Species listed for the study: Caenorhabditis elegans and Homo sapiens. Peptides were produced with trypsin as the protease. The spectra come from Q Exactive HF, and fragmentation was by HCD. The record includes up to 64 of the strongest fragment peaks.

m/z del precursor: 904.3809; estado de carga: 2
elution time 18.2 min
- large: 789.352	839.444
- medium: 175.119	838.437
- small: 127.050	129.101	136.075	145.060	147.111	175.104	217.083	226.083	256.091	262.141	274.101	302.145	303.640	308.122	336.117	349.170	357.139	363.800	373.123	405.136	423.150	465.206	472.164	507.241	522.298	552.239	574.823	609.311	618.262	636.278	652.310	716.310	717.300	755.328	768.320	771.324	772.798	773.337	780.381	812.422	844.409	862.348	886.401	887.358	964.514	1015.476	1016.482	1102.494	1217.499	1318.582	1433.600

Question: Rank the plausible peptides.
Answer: GSETDTDSEIHESASDK
Probability correct: 90%

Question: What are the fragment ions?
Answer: 127.050 = b(2)-H2O; 129.101 = y(1)-H2O; 145.060 = b(2); 147.111 = y(1); 256.091 = b(3)-H2O; 262.141 = y(2); 274.101 = b(3); 349.170 = y(3); 357.139 = b(4)-H2O; 472.164 = b(5)-H2O; 507.241 = y(5); 618.262 = y(6)-H2O; 636.278 = y(6); 717.300 = y(13)++; 755.328 = y(7)-H2O; 773.337 = y(7); 1015.476 = y(9); 1016.482 = y(9) isotope; 1102.494 = y(10); 1318.582 = y(12); 1433.600 = y(13)